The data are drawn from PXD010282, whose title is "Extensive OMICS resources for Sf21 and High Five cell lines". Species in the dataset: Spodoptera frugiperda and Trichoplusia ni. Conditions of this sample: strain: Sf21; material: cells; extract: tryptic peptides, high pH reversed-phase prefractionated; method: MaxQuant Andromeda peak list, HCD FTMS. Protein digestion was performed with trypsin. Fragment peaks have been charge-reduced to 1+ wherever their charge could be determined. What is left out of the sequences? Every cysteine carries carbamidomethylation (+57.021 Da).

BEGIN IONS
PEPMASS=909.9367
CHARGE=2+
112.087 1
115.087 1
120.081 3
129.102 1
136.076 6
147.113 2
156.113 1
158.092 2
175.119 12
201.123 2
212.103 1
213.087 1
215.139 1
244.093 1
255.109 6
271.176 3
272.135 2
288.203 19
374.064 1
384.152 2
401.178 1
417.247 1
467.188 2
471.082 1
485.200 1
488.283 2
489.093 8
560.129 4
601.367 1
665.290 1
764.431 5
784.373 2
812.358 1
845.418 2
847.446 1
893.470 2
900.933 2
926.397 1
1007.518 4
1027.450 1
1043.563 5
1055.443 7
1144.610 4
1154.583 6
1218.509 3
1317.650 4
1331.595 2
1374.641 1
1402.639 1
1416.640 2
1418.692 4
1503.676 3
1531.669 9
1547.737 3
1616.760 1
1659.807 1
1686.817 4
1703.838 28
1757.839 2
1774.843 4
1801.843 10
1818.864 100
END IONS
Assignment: DRETYFNEYLAELR
How sure: secure
PTMs: none
Elemental formula: C81H119N21O27
Precursor error: +0.2 ppm
Backbone bonds with an ion: 13 of 13
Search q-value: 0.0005
Source protein: Transcription elongation regulator 1 (LOC118278570, A0A9R0E6I0)
Location: 878-891
Peak labels: 112.09 (immonium R-NH3), 120.08 (immonium F), 136.08 (immonium Y), 158.09 (y1-NH3), 175.12 (y1), 244.09 (int. NE), 255.11 (b2-NH3), 271.18 (y2-NH3), 272.14 (b2), 288.20 (y2), 384.15 (b3-NH3), 401.18 (b3), 417.25 (y3), 485.20 (b4-NH3), 488.28 (y4), 601.37 (y5), 665.29 (b5), 764.43 (y6), 812.36 (b6), 893.47 (y7), 900.93 (parent-H2O^2), 926.40 (b7), 1007.52 (y8), 1027.45 (a8), 1055.44 (b8), 1154.58 (y9), 1218.51 (b9), 1317.65 (y10), 1331.60 (b10), 1374.64 (a11), 1402.64 (b11), 1418.69 (y11), 1503.68 (a12), 1531.67 (b12), 1547.74 (y12), 1686.82 (y13-NH3), 1703.84 (y13), 1818.86 (parent)